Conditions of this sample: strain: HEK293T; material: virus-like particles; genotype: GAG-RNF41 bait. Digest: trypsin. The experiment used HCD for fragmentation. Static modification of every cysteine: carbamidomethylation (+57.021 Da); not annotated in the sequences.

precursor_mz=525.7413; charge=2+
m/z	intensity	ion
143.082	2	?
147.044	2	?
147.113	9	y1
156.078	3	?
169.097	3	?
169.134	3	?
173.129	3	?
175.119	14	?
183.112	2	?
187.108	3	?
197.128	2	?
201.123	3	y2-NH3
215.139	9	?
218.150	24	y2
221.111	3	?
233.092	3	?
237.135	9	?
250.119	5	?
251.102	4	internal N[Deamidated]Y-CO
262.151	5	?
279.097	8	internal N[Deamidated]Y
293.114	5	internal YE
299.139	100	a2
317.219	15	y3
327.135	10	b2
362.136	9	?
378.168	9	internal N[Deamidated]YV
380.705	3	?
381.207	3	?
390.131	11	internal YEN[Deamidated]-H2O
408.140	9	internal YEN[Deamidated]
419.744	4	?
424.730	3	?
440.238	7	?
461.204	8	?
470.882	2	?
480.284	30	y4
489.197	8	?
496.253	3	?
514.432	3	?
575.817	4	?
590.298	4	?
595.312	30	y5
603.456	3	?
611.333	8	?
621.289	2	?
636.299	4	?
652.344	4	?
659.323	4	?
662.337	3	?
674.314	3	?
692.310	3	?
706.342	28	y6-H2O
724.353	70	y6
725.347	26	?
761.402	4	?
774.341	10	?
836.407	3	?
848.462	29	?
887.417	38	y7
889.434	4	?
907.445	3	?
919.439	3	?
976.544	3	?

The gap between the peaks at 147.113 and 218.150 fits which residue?
Spacing 71.037 -> alanine (A), residue mass 71.037.

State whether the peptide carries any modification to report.
Yes, namely deamidation on N4.

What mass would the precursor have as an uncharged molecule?
Neutral mass = 2 × (m/z − 1.00728) = 1049.468 Da.

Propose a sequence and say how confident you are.
YYEN[Deamidated]YVAK - 0.99

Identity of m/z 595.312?
m/z: 595.312 | Ion: y5 | Description: the last 5 residues (NYVAK), charge 1+

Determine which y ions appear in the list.
y1, y2, y3, y4, y5, y6 and y7.

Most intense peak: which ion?
The annotation at m/z 299.139 is a2, which stands for the first 2 residues (YY), charge 1+, minus CO.

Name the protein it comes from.
E3 ubiquitin-protein ligase NRDP1 (RNF41, Q9H4P4), residues 271 to 278.